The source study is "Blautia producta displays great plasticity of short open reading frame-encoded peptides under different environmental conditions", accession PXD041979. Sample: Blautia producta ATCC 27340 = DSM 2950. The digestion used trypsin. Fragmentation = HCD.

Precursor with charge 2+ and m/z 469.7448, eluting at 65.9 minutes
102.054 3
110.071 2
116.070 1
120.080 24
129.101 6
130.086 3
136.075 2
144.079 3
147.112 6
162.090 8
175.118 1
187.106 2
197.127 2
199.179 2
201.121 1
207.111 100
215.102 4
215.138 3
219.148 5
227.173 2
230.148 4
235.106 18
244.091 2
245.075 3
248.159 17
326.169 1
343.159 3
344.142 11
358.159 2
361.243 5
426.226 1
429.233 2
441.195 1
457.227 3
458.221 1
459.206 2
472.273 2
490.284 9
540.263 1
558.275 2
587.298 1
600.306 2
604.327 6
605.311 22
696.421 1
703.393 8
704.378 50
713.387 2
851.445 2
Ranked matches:
1. SFVN(deam)EITK | 98%
Modified residues: deamidation on N4 | Chemical formula: C42H67N9O15 | Calculated mass: 937.4757 Da | Precursor mass error: -0.7 ppm | Bonds covered: 7 of 7 | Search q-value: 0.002 | Source protein: HPr family phosphocarrier protein (GXM18_20570, A0ABX6JC16) | Residues: 16-23 | Precursor neutral mass: 937.475 Da
Fragment assignments:
y1: 147.112
y2: 248.159
y3: 361.243
y4: 490.284
y5: 605.311
y6: 704.378
y7: 851.445
y7++: 426.226
b2: 235.106
y1-H2O: 129.101
y1-NH3: 130.086
y2-H2O: 230.148
y4-H2O: 472.273
y5-H2O: 587.298
a2: 207.111
int. VN(deam)-CO: 187.106
int. IT-H2O: 197.127
int. VN(deam): 215.102
int. IT: 215.138
int. N(deam)E: 245.075
int. VN(deam)E: 344.142
int. N(deam)EI: 358.159
int. VN(deam)EI: 457.227
int. N(deam)EIT: 459.206
immonium E: 102.054
immonium F: 120.080